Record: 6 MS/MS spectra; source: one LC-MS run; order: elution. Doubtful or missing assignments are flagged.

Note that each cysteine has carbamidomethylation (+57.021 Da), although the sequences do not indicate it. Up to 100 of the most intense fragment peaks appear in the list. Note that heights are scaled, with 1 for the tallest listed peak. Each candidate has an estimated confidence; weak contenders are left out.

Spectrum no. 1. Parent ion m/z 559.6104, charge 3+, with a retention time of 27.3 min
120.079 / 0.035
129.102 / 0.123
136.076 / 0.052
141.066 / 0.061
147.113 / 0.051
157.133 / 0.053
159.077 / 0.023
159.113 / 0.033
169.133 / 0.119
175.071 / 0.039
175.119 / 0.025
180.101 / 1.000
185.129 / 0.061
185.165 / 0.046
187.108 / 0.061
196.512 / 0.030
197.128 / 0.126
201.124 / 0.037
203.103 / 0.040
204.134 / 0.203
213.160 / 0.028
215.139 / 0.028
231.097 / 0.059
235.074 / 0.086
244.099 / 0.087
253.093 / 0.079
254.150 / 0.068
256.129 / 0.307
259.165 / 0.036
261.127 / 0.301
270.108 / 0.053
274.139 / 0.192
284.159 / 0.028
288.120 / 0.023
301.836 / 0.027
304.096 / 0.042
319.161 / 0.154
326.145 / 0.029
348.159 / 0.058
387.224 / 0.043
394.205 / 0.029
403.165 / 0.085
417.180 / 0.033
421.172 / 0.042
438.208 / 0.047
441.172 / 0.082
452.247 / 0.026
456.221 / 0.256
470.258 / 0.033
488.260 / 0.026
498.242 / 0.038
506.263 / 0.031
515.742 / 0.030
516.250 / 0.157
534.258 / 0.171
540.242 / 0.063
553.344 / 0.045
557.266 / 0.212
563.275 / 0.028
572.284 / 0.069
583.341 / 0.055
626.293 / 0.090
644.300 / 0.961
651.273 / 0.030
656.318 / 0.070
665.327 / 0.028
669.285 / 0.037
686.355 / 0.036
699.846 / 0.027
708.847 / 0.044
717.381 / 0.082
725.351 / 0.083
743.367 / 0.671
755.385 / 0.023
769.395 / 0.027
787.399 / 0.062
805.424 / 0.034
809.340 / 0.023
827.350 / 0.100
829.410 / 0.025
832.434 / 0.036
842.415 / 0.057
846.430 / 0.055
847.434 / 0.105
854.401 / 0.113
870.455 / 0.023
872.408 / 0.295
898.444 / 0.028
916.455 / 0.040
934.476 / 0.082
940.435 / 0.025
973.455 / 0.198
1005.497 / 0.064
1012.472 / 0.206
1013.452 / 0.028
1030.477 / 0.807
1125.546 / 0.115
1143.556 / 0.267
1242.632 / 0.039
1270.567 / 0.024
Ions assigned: 129.102 (y1-H2O); 141.066 (int(GT-H2O)); 147.113 (y1); 159.077 (int(GT)); 175.071 (int(SS)); 185.165 (int(VL-CO)); 187.108 (y2-NH3); 197.128 (b2-CH4SO); 203.103 (int(TE-CO)); 204.134 (y2); 213.160 (int(VL)); 231.097 (int(TE)); 235.074 (int(M[Oxidation]S)); 253.093 (int(HD)); 256.129 (int(SSV-H2O)); 261.127 (b2); 270.108 (int(GTE-H2O)); 274.139 (int(SSV)); 284.159 (b3-CH4SO); 288.120 (int(GTE)); 319.161 (y3); 326.145 (int(STH)); 348.159 (b3); 387.224 (int(SSVL)); 417.180 (b4-H2O); 421.172 (int(M[Oxidation]SSV)); 438.208 (y4-H2O); 441.172 (int(STHD)); 456.221 (y4); 470.258 (b5-CH4SO); 506.263 (a5); 515.742 (y10++); 516.250 (b5-H2O); 534.258 (b5); 540.242 (y5-NH3); 557.266 (y5); 563.275 (y11-H2O++); 572.284 (y11++); 583.341 (b6-CH4SO); 626.293 (y6-H2O); 644.300 (y6); 686.355 (b7-H2O); 699.846 (y14-H2O++); 708.847 (y14++); 725.351 (y7-H2O); 743.367 (y7); 787.399 (b8-H2O); 854.401 (y8-H2O); 870.455 (b9-CH4SO); 872.408 (y8); 973.455 (y9); 1012.472 (y10-H2O); 1013.452 (y10-NH3); 1030.477 (y10); 1125.546 (y11-H2O); 1143.556 (y11); 1242.632 (y12)
Call: LM[Oxidation]SSVLGTEVSTHDGK
ID confidence: 0.99
Alternative assignments: none found
Calculated monoisotopic mass: 1675.8087 Da
Protein: ER membrane protein complex subunit 1 (SMACR_01299, A0A8S8ZUR7)

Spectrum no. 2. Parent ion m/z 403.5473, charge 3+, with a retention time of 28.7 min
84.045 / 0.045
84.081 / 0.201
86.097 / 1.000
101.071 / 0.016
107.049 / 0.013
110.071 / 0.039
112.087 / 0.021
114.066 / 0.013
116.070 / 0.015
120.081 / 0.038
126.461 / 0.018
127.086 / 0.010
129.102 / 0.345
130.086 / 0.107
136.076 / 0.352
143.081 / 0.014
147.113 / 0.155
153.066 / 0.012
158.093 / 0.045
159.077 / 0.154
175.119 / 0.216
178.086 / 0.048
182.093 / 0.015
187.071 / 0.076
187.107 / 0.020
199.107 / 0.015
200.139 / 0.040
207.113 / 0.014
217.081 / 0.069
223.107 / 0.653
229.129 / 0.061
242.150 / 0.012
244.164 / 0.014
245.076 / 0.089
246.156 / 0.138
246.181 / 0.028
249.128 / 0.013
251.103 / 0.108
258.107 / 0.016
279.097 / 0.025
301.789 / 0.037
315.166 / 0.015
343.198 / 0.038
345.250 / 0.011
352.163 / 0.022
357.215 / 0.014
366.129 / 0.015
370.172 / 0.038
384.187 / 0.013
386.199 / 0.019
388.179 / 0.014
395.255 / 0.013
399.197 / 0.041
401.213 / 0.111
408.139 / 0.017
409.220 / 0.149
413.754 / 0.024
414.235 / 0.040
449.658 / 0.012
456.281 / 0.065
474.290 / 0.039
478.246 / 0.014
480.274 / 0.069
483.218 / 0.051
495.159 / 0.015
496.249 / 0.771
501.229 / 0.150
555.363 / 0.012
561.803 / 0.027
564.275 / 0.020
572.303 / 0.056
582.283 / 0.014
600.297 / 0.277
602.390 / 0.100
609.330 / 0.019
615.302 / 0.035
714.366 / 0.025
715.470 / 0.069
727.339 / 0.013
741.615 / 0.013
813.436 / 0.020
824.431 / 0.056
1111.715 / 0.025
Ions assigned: 84.081 (K-NH3 immonium); 86.097 (L/I immonium); 112.087 (R-NH3 immonium); 136.076 (Y immonium); 143.081 (int(AA)); 158.093 (y1-NH3); 159.077 (a2); 175.119 (y1); 187.071 (b2); 200.139 (int(AK)); 223.107 (int(SY-CO)); 229.129 (y2-NH3); 246.156 (y2); 251.103 (int(SY)); 258.107 (b3); 315.166 (int(AKD)); 343.198 (int(KDV)); 386.199 (b4); 409.220 (y3); 414.235 (int(AKDV)); 456.281 (int(KDVI)); 483.218 (b5-H2O); 496.249 (y4); 501.229 (b5); 572.303 (a6); 582.283 (b6-H2O); 600.297 (b6); 609.330 (y5)
Call: DAAKDVISYAR
ID confidence: 0.99
Alternative assignments: none found
Calculated monoisotopic mass: 1207.6197 Da
Protein: Proline--tRNA ligase (SMACR_01158, A0A8S8ZFQ8)

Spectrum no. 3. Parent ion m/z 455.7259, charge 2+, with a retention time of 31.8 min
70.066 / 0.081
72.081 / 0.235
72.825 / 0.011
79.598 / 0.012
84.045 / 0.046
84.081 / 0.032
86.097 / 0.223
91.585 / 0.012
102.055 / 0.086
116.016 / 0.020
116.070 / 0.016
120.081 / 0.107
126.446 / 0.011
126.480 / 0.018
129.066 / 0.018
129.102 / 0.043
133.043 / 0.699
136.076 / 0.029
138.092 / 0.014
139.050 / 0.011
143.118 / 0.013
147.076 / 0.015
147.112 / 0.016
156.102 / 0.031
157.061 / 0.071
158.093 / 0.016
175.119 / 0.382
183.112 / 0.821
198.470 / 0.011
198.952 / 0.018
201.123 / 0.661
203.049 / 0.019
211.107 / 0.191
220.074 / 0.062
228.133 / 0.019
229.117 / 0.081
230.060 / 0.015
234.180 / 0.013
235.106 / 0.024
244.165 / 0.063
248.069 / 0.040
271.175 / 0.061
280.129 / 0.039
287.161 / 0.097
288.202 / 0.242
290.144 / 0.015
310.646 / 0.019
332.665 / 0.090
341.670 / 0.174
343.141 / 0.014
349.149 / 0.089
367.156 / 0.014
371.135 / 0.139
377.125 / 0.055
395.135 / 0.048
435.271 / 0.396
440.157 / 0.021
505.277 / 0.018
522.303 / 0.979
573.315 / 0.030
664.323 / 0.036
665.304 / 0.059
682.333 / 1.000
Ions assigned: 72.081 (V immonium); 84.045 (E-H2O immonium); 86.097 (L/I immonium); 102.055 (a1); 120.081 (F immonium); 133.043 (C(cam) immonium); 158.093 (y1-NH3); 175.119 (y1); 201.123 (a2); 211.107 (b2-H2O); 220.074 (int(CS-CO)); 229.117 (b2); 230.060 (int(CS-H2O)); 235.106 (int(SF)); 248.069 (int(CS)); 271.175 (y2-NH3); 288.202 (y2); 332.665 (y5-H2O++); 341.670 (y5++); 371.135 (b3-H2O); 377.125 (int(CSF-H2O)); 395.135 (int(CSF)); 435.271 (y3); 505.277 (y4-NH3); 522.303 (y4); 664.323 (y5-H2O); 665.304 (y5-NH3); 682.333 (y5)
Call: EVCSFLR
ID confidence: 0.99
Alternative assignments: none found
Calculated monoisotopic mass: 909.4378 Da
Protein: Glycerol-3-phosphate dehydrogenase [NAD(+)] (SMACR_01427, A0A8S8ZVL7)

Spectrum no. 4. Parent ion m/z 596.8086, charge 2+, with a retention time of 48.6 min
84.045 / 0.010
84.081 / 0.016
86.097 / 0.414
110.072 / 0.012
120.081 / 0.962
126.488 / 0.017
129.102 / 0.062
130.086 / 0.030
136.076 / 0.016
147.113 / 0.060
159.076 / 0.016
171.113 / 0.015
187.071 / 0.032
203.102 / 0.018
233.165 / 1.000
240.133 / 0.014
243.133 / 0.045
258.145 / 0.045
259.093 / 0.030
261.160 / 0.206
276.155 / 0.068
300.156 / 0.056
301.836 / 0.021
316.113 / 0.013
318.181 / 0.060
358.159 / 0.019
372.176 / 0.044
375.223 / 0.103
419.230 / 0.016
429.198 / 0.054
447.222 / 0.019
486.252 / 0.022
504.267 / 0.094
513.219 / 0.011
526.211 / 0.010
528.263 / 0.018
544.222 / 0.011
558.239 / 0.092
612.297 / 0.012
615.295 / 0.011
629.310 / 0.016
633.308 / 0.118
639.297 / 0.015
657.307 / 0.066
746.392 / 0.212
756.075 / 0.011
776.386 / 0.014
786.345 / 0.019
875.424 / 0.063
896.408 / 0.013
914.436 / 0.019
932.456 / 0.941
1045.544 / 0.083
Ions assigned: 84.045 (E-H2O immonium); 84.081 (K-NH3 immonium); 86.097 (L/I immonium); 120.081 (F immonium); 129.102 (y1-H2O); 130.086 (y1-NH3); 147.113 (y1); 159.076 (int(GE-CO)); 171.113 (int(LG)); 187.071 (int(GE)); 233.165 (a2); 243.133 (int(EI)); 258.145 (y2-H2O); 259.093 (int(EE)); 261.160 (b2); 276.155 (y2); 300.156 (int(LGE)); 318.181 (b3); 358.159 (int(EEV)); 372.176 (int(EIE)); 375.223 (y3); 419.230 (a4); 429.198 (int(GEIE)); 447.222 (b4); 486.252 (y4-H2O); 504.267 (y4); 615.295 (y5-H2O); 633.308 (y5); 746.392 (y6); 932.456 (y8); 1045.544 (y9)
Call: FLGEIEEVEK
ID confidence: 0.99
Alternative assignments: none found
Calculated monoisotopic mass: 1191.6023 Da
Protein: Aldolase (SMACR_07611, A0A8S9A0F1)

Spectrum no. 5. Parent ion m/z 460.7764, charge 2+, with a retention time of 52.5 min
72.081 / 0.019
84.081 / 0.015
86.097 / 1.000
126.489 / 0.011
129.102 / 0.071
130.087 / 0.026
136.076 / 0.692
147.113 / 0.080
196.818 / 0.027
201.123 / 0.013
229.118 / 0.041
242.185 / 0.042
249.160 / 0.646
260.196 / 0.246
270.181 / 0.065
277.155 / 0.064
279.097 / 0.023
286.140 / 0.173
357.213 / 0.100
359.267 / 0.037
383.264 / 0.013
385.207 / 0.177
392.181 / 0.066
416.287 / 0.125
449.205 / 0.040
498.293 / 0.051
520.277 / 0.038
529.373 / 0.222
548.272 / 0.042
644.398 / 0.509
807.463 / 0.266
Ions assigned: 72.081 (V immonium); 84.081 (K-NH3 immonium); 86.097 (L/I immonium); 129.102 (y1-H2O); 130.087 (y1-NH3); 136.076 (Y immonium); 147.113 (y1); 201.123 (int(DL-CO)); 229.118 (int(DL)); 242.185 (y2-H2O); 249.160 (a2); 260.196 (y2); 270.181 (int(LGV)); 277.155 (b2); 279.097 (int(YD)); 286.140 (int(DLG)); 359.267 (y3); 383.264 (int(LGVL)); 385.207 (int(DLGV)); 392.181 (b3); 416.287 (y4); 449.205 (int(YDLG)); 529.373 (y5); 644.398 (y6); 807.463 (y7)
Call: LYDLGVLK
ID confidence: 0.99
Alternative assignments: none found
Calculated monoisotopic mass: 919.5379 Da
Protein: catechol O-methyltransferase (SMACR_03043, A0A8S8ZNT0)

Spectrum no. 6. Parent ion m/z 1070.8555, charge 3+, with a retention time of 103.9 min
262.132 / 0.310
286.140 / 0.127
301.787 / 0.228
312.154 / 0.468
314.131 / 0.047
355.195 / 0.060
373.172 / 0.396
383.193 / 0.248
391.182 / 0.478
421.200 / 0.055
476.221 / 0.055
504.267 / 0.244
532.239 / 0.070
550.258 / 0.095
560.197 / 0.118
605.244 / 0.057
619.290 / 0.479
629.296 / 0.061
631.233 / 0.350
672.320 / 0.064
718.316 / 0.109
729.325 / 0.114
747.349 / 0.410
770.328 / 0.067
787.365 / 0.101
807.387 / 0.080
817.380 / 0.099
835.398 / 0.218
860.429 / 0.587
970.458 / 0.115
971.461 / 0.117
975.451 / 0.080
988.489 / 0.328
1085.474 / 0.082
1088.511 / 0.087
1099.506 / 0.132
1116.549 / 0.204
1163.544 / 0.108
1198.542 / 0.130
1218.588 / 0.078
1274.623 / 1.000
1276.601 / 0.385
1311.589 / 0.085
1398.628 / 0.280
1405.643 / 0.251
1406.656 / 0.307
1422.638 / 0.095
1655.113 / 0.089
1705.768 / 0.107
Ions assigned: 286.140 (b3); 312.154 (int(PVD)); 373.172 (y3-H2O); 383.193 (int(PVDA)); 391.182 (y3); 504.267 (y4); 532.239 (b5-H2O); 550.258 (b5); 619.290 (y5); 629.296 (y11-NH3++); 718.316 (b6-H2O); 747.349 (y6); 817.380 (b7-H2O); 835.398 (b7); 860.429 (y7); 971.461 (y8-NH3); 975.451 (b9-H2O); 988.489 (y8); 1099.506 (y9-NH3); 1116.549 (y9); 1274.623 (y11); 1405.643 (y12); 1406.656 (y12 13C)
Call: LGDYTWVGTLGM[Oxidation]PVDALMGTQQLQDIEDK
ID confidence: 0.75
Alternative assignments: LGDYTWVGTLGMPVDALM[Oxidation]GTQQLQDIEDK 0.15
Protein: Uncharacterized protein (SMACR_01474, A0A8S8ZUC3)

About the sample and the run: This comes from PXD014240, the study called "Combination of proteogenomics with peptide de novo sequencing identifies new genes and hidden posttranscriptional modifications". Sample source (organism): Sordaria macrospora. Sample conditions: strain: R19027 (wild type); genotype: wild type; genome: PRJNA391581; material: mycelium; time: 7 days; medium: BMM liquid medium; method: trypsin digestion, pH 8. The sample was digested using trypsin.